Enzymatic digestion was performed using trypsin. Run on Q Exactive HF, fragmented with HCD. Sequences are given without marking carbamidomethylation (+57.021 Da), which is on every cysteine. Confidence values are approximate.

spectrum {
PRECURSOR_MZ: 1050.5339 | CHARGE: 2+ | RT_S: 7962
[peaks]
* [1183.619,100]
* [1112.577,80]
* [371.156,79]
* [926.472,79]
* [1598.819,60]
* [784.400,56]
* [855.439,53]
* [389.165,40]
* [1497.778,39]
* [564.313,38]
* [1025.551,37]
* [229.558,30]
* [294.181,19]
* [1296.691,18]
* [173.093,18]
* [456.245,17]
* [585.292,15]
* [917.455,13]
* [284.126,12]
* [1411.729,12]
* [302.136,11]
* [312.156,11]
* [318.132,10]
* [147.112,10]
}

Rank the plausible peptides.
ATESITSNLASVAAGYGNVFK (prob. 99%)

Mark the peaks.
147.112 (y1+), 294.181 (y2+), 564.313 (y5+), 784.400 (y7+), 855.439 (y8+), 926.472 (y9+), 1025.551 (y10+), 1112.577 (y11+), 1183.619 (y12+), 1296.691 (y13+), 1497.778 (y15+), 1598.819 (y16+), 173.093 (b2+), 302.136 (b3+), 389.165 (b4+), 917.455 (b9+), 284.126 (b3-H2O+), 371.156 (b4-H2O+), 585.292 (b6-H2O+), 318.132 (internal TES)

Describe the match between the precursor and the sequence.
Using the theoretical m/z of 1050.5340, one obtains an error of -0.1 ppm.

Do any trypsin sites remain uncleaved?
The peptide contains none.

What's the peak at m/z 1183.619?
mz=1183.619; ion=y12+; description=the last 12 residues (ASVAAGYGNVFK), charge 1+